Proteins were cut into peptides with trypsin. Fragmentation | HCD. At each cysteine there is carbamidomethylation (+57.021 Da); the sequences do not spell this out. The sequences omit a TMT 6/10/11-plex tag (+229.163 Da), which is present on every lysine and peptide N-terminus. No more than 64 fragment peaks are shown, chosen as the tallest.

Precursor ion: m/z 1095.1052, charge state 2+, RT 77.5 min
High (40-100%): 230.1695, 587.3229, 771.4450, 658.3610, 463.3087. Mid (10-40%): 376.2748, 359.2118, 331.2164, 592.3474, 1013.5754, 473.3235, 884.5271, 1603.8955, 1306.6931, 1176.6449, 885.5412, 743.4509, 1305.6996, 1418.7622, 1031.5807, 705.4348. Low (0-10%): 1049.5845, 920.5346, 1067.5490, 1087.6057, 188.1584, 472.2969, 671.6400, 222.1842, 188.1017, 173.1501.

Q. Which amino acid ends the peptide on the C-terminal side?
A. K, that is, lysine.

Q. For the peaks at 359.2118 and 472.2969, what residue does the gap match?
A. That is a gap of 113.0851, so it matches leucine or isoleucine (L/I) (residue mass 113.0841).

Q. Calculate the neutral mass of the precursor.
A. Evaluating 2 × (m/z − 1.00728) gives 2188.196 Da.

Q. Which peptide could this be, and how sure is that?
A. ELDALLEQQNTIESK [99%]

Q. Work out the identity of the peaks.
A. y(1) 376.2748, y(2) 463.3087, y(3) 592.3474, y(4) 705.4348, y(6) 920.5346, y(8) 1176.6449, y(9) 1305.6996, y(10) 1418.7622, b(1) 359.2118, b(2) 472.2969, b(3) 587.3229, b(4) 658.3610, b(5) 771.4450, b(6) 884.5271, b(7) 1013.5754, a(1) 331.2164, a(5) 743.4509, tag ion 230.1695, y(9) M+1 1306.6931